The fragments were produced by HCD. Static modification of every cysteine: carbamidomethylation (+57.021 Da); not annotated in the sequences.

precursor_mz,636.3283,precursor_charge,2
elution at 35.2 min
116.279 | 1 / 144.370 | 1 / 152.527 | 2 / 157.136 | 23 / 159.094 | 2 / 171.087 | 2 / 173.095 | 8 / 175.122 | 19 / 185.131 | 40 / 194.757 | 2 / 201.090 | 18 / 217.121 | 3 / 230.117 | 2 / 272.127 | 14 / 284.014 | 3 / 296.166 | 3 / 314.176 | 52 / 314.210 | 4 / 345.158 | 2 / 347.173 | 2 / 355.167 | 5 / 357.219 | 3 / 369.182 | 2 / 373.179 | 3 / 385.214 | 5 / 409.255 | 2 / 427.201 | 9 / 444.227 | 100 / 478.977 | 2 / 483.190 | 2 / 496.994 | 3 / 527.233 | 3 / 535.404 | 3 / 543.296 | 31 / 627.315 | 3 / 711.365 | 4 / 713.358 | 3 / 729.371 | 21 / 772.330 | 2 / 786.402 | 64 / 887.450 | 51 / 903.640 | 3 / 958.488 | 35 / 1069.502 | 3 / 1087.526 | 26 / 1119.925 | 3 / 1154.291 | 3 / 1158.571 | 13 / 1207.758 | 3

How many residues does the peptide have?
Length: 12 residues.

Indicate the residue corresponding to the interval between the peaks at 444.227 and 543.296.
Taking the difference yields 99.069, in agreement with valine (V), residue mass 99.068.

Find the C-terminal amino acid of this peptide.
Arginine (R)

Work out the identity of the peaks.
ion	m/z
a2	157.136
W immonium	159.094
int(AT)	173.095
y1	175.122
b2	185.131
int(AE)	201.090
int(ATG)	230.117
int(AEA)	272.127
b3-H2O	296.166
b3	314.176
int(TGW)	345.158
y3	347.173
a4	357.219
int(VPGD)	369.182
int(AEAT)	373.179
b4	385.214
y4-NH3	427.201
y4	444.227
y5	543.296
y6-H2O	711.365
b7	729.371
y7	786.402
y8	887.450
y9	958.488
y10	1087.526
y11	1158.571

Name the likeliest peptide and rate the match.
1. IAEATGWVPGDR: very high

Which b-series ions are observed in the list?
b2, b3, b4 and b7.

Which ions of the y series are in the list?
y1, y3, y4, y5, y7, y8, y9, y10 and y11.

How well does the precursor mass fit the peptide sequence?
Since the calculated m/z is 636.3226, the error works out to +9.0 ppm.